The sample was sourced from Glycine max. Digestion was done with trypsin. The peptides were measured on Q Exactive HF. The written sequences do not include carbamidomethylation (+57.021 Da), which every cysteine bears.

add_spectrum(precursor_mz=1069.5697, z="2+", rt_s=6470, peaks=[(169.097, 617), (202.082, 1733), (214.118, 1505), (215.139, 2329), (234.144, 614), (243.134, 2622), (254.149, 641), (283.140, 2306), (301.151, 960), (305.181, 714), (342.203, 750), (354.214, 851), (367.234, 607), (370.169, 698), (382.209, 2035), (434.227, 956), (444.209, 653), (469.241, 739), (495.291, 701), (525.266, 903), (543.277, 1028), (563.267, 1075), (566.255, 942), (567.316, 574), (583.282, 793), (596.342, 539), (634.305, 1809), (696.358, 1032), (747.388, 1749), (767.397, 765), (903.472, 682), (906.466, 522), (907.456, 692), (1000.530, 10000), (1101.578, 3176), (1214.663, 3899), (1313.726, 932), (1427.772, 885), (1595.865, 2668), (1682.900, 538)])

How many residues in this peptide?
21 residues in total.

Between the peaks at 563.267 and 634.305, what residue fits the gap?
With a residue mass of 71.037, alanine (A) matches the gap of 71.038.

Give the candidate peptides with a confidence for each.
ELVNSPANVLTPGVLAEEASK [99%]

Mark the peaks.
169.097	int(PA)
202.082	int(NS)
214.118	int(VN)
215.139	a2
234.144	y2
243.134	b2
254.149	int(PGV)
283.140	int(PAN)
301.151	int(VNS)
305.181	y3
342.203	b3
367.234	int(PGVL)
370.169	int(NSPA)
382.209	int(PANV)
434.227	y4
495.291	int(PANVL)
525.266	b5-H2O
543.277	b5
563.267	y5
567.316	int(PGVLAE)
596.342	int(PANVLT)
634.305	y6
747.388	y7
903.472	y9
906.466	b9-H2O
907.456	b9-NH3
1000.530	y10
1101.578	y11
1214.663	y12
1313.726	y13
1427.772	y14
1595.865	y16
1682.900	y17

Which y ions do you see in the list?
y2, y3, y4, y5, y6, y7, y9, y10, y11, y12, y13, y14, y16 and y17.

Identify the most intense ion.
The peak at m/z 1000.530 comes from y10, that is, the last 10 residues (PGVLAEEASK), charge 1+.

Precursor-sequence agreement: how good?
Calc. m/z 1069.5706, error -0.8 ppm.

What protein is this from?
Cytosol aminopeptidase domain-containing protein (LOC100808230, I1N7G4), residues 270 to 290.